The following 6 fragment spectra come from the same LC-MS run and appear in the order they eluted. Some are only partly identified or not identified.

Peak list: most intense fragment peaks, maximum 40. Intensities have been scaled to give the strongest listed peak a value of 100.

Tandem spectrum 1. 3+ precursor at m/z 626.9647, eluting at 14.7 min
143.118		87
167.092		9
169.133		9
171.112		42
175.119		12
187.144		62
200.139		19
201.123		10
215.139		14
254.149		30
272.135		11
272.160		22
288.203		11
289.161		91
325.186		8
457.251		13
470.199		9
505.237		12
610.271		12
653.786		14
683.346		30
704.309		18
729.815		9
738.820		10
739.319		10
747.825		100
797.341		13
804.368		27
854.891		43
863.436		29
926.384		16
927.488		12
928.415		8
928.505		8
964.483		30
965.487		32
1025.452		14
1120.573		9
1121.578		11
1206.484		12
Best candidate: GITISTSH(cam)VEYETDNR (0.75)
Fragment ions: 143.118 [a2], 171.112 [b2], 175.119 [y1], 187.144 [int IT-CO], 201.123 [int IS], 215.139 [int IT], 254.149 [b3-H2O], 272.135 [y2-NH3], 272.160 [b3], 289.161 [y2], 470.199 [int STSH(cam)], 505.237 [y4], 610.271 [y9^2+], 653.786 [y10^2+], 704.309 [y11^2+], 738.820 [y12-H2O^2+], 739.319 [y12-NH3^2+], 747.825 [y12^2+], 797.341 [y6], 804.368 [y13^2+], 854.891 [y14^2+], 926.384 [y7], 1025.452 [y8]

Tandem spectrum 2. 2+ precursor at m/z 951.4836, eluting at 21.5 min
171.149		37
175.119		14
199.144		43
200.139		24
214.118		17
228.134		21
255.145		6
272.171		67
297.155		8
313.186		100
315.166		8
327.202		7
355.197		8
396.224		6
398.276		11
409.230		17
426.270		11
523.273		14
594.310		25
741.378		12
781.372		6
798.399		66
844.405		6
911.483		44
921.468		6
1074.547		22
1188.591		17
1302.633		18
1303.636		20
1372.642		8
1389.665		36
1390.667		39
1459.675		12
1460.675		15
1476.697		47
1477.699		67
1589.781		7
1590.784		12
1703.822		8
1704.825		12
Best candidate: VLNVSSNNYLGFANHPR (0.75)
Fragment ions: 175.119 [y1], 200.139 [int LN-CO], 214.118 [int NV], 228.134 [int LN], 255.145 [y2-NH3], 272.171 [y2], 327.202 [b3], 398.276 [a4], 409.230 [y3], 426.270 [b4], 523.273 [y4], 594.310 [y5], 741.378 [y6], 781.372 [y7-NH3], 798.399 [y7], 911.483 [y8], 1074.547 [y9], 1188.591 [y10], 1302.633 [y11], 1303.636 [y11 isotope], 1372.642 [y12-NH3], 1389.665 [y12], 1390.667 [y12 isotope], 1459.675 [y13-NH3], 1460.675 [y13-NH3 isotope], 1476.697 [y13], 1477.699 [y13 isotope]

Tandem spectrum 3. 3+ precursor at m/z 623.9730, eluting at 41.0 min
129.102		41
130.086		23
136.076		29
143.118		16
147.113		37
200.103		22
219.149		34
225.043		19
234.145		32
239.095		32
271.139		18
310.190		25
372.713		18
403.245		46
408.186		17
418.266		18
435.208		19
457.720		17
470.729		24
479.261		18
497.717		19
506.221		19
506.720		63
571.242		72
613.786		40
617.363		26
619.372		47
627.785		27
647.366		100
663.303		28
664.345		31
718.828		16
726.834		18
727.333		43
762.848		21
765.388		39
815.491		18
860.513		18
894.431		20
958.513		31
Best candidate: VFRPFPVDELAQALSK, carrying an iron(III) ion in place of three protons (+52.911 Da) at an undetermined site (0.90)
Source protein: Pyruvate flavodoxin/ferredoxin oxidoreductase domain protein (Cthe_2392, A3DI15)
Fragment ions: 129.102 [y1-H2O], 130.086 [y1-NH3], 147.113 [y1], 219.149 [a2], 234.145 [y2], 271.139 [int AQA], 372.713 [b6^2+], 403.245 [b3], 418.266 [y4], 617.363 [y6], 619.372 [a5], 647.366 [b5], 726.834 [b12^2+], 958.513 [b8]

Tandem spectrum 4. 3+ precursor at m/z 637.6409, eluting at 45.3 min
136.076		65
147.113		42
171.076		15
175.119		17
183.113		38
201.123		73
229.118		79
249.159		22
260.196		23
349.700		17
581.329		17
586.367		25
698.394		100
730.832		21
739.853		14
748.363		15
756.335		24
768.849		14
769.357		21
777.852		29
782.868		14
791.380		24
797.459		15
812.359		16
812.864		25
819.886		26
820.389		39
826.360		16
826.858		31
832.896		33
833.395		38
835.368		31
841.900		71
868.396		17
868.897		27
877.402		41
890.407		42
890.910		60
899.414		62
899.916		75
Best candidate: IDTSAFVESTLQSAYIK with a calcium ion in place of two protons (+37.947 Da); the site is not settled (0.30)
Fragment ions: 136.076 [imm(Y)], 147.113 [y1], 201.123 [a2], 229.118 [b2], 260.196 [y2], 581.329 [y5], 782.868 [y14-NH3^2+], 791.380 [y14^2+], 832.896 [y15-H2O^2+], 833.395 [y15-H2O^2+ isotope], 841.900 [y15^2+], 890.407 [y16-H2O^2+], 890.910 [y16-H2O^2+ isotope], 899.414 [y16^2+], 899.916 [y16^2+ isotope]

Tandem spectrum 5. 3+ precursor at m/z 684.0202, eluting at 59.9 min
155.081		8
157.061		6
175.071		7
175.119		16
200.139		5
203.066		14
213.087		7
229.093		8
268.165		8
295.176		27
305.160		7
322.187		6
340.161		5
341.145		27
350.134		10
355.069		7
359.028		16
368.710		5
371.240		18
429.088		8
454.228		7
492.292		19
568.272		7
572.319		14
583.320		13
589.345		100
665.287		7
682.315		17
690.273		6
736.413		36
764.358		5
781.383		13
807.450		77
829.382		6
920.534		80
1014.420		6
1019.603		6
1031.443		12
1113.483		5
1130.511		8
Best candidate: SDFPNQ(deam)INNVLAFPGIFR (0.55); alternatively SDFPN(deam)QINNVLAFPGIFR (0.45)
The doubt is over which residue is modified.
Fragment ions for the leading candidate: 155.081 [int PG], 175.071 [a2], 175.119 [y1], 203.066 [b2], 229.093 [int NN], 268.165 [int PGI], 295.176 [y5^2+], 305.160 [y2-NH3], 322.187 [y2], 341.145 [int PNQ(deam)], 350.134 [b3], 368.710 [y6^2+], 454.228 [int PNQ(deam)I], 492.292 [y4], 568.272 [int PNQ(deam)IN], 572.319 [y5-NH3], 589.345 [y5], 682.315 [int PNQ(deam)INN], 690.273 [b6], 736.413 [y6], 807.450 [y7], 920.534 [y8], 1014.420 [b9-NH3], 1019.603 [y9], 1031.443 [b9], 1113.483 [b10-NH3], 1130.511 [b10]

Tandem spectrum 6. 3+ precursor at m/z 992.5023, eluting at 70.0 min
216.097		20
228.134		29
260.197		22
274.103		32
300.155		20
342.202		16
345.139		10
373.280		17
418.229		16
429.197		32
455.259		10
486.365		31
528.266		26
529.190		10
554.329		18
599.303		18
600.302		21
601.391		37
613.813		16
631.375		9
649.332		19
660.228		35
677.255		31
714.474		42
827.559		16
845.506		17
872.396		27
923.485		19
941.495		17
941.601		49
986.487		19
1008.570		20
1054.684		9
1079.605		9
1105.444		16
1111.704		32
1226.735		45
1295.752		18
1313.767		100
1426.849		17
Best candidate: GASTDNMPTTEVASGELSN(deam)GINIIDLLLK selected as M+1 (0.90)
Elemental formula: C126H212N32O48S
Calculated monoisotopic mass: 2973.4852 Da
Source protein: Tyrosine--tRNA ligase (tyrS, A3DDC9)
Fragment ions: 216.097 [b3], 228.134 [int IN], 260.197 [y2], 274.103 [int SGE], 300.155 [int PTT], 342.202 [int IID], 345.139 [int ASGE], 373.280 [y3], 429.197 [int PTTE], 486.365 [y4], 528.266 [int PTTEV], 529.190 [b6-NH3], 599.303 [int PTTEVA], 600.302 [int PTTEVA isotope], 601.391 [y5], 660.228 [b7-NH3], 677.255 [b7], 714.474 [y6], 827.559 [y7], 941.601 [y8], 986.487 [p-NH3^3+], 1054.684 [y9], 1105.444 [b11], 1111.704 [y10], 1226.735 [y11], 1295.752 [y12-H2O], 1313.767 [y12], 1426.849 [y13]

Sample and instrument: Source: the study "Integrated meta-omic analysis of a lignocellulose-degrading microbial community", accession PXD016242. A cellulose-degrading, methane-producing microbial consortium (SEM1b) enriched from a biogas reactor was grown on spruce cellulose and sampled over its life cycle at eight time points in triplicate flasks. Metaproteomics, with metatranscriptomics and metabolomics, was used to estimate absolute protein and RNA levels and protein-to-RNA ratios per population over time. Sample details: organism: SEM1b microbial consortium (Ruminiclostridium thermocellum, Coprothermobacter proteolyticus, Methanothermobacter thermautotrophicus and others); material: cells from culture; medium: spruce cellulose medium; time: 13 h. Protein digestion was performed with trypsin. The spectra come from Q Exactive, and fragmentation was by HCD.